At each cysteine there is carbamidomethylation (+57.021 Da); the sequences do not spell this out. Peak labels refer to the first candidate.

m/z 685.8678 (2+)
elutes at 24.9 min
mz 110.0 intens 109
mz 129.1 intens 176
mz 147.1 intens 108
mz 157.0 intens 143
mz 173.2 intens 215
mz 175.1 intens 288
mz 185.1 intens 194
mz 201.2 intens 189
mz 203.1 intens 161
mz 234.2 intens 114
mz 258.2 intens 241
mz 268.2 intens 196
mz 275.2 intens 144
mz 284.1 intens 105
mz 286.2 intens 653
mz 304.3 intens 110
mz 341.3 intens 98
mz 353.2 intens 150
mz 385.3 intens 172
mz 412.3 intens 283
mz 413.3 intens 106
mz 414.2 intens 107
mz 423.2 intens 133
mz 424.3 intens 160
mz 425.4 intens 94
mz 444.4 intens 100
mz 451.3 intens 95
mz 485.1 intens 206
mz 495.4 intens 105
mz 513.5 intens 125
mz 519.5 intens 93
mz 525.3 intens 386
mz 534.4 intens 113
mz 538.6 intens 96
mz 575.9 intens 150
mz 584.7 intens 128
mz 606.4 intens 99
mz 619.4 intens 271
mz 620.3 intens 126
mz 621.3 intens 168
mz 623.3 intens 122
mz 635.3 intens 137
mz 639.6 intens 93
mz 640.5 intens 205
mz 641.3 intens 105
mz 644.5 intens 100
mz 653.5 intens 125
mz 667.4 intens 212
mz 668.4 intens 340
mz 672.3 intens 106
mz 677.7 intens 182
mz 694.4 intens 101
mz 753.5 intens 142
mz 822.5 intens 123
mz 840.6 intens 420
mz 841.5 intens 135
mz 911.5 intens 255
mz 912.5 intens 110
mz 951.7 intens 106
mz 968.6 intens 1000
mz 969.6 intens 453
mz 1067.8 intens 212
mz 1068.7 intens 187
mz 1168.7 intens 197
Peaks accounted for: 110.0: imm H | 147.1: y1 | 185.1: b2-H2O | 203.1: b2 | 275.2: y2 | 286.2: b3-H2O | 304.3: b3 | 385.3: b4-H2O | 412.3: y3 | 413.3: y3 isotope | 485.1: y9²⁺ | 513.5: b6-H2O | 525.3: y4 | 534.4: y10²⁺ | 640.5: y5 | 641.3: y5 isotope | 753.5: y6 | 822.5: y7-H2O | 840.6: y7 | 841.5: y7 isotope | 911.5: y8 | 912.5: y8 isotope | 968.6: y9 | 969.6: y9 isotope | 1067.8: y10 | 1168.7: y11
Assignment: TTTVGASIDIHQK
P(correct): 99%
Mods: none
Molecular formula: C58H99N17O21
Calculated mass: 1369.7201 Da
Share of listed intensity explained: 52%
Source protein: Minor histocompatibility antigen h13, putative (TGME49_237150, S8GDV7)
Order not fixed by the main ion series: none

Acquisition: Species of origin: Toxoplasma gondii. Cryo-EM structures of the Toxoplasma gondii conoid complexes were determined and conoid proteins identified. Proteomics of isolated conoid preparations (gel-separated, pooled sections) supported protein identification; a single run is deposited. Protein cleavage by trypsin. Instrument = Orbitrap Eclipse. Fragments were measured at unit resolution, so match them within 0.5 m/z.